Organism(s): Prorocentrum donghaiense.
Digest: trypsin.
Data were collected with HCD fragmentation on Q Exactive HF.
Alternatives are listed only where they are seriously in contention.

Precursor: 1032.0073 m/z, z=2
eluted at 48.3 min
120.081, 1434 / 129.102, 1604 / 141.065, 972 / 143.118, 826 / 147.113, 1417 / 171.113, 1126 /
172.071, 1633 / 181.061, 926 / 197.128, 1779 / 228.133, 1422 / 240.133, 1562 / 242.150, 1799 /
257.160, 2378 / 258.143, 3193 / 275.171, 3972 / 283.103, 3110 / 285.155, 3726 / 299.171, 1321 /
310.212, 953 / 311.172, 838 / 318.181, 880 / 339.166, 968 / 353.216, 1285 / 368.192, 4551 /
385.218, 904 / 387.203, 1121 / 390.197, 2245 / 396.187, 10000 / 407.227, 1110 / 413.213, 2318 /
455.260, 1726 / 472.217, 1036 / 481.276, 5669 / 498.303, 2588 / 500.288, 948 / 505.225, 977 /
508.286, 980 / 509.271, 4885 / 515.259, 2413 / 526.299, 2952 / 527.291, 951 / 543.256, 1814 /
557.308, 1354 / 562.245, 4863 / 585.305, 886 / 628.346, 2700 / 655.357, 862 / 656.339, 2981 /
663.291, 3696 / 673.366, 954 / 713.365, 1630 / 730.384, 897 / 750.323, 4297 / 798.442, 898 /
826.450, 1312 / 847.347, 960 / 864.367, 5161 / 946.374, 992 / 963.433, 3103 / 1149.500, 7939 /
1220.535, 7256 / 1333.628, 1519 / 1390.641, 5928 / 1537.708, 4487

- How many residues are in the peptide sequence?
  It contains 21 residues.

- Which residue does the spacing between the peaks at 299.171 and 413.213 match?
  That is a gap of 114.042, so it matches asparagine (N) (residue mass 114.043).

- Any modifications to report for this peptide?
  No modifications to list.

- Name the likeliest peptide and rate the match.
  1. AGIGNLFGLAGEVNSTGDDQK	almost certain, 99%

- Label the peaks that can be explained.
  396.187 b5-NH3 | 1149.500 y11 | 1220.535 y12 | 1390.641 y14 | 864.367 y8 | 509.271 b6-NH3 | 562.245 y5 | 1537.708 y15 | 750.323 y7 | 275.171 y2 | 285.155 internal-IGN | 663.291 y6 | 258.143 y2-NH3 | 963.433 y9 | 656.339 b7-NH3 | 526.299 b6 | 498.303 a6 | 257.160 y2-H2O | 413.213 b5 | 390.197 y3 | 242.150 b3 | 172.071 internal-GN | 713.365 b8-NH3 | 129.102 y1-H2O | 1333.628 y13 | 120.081 imm F | 228.133 internal-NL | 147.113 y1 | 299.171 b4 | 826.450 b9-NH3 | 171.113 internal-GI | 508.286 b6-H2O | 505.225 y4 | 847.347 y8-NH3 | 673.366 b7 | 385.218 a5 | 730.384 b8 | 318.181 internal-LFG | 655.357 b7-H2O | 143.118 internal-GI-CO